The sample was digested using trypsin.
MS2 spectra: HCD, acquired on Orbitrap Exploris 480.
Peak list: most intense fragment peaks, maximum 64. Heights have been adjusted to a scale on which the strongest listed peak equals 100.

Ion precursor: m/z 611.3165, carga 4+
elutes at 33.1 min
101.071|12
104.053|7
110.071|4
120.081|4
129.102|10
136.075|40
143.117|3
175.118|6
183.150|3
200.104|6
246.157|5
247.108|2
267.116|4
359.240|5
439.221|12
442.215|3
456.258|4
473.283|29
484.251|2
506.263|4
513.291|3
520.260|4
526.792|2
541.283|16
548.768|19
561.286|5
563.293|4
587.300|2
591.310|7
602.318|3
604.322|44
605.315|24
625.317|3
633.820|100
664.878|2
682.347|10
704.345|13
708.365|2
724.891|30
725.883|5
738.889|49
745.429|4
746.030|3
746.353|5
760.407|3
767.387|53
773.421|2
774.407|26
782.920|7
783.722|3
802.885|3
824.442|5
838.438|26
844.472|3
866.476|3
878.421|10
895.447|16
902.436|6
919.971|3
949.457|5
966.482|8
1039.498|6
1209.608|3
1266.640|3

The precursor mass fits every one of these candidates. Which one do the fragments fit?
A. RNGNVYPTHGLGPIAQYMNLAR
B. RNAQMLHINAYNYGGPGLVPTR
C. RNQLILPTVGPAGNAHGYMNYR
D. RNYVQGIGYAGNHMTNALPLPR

Choose A, RNGNVYPTHGLGPIAQYMNLAR.

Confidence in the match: firm, 99%
Fragment assignments: 101.071 -> immonium Q | 104.053 -> immonium M | 110.071 -> immonium H | 136.075 -> immonium Y | 175.118 -> y1 | 200.104 -> internal AQ | 246.157 -> y2 | 359.240 -> y3 | 442.215 -> b4 | 456.258 -> y4-NH3 | 473.283 -> y4 | 513.291 -> a5 | 520.260 -> b9++ | 541.283 -> b5 | 548.768 -> b10++ | 563.293 -> internal PTHGLG | 587.300 -> y5-NH3 | 604.322 -> y5 | 605.315 -> b11++ | 633.820 -> b12++ | 682.347 -> b13++ | 704.345 -> b6 | 738.889 -> b14++ | 767.387 -> y6 | 774.407 -> b15++ | 838.438 -> b16++ | 878.421 -> y7-NH3 | 895.447 -> y7 | 919.971 -> b17++ | 949.457 -> y8-NH3 | 966.482 -> y8 | 1039.498 -> b9 | 1209.608 -> b11 | 1266.640 -> b12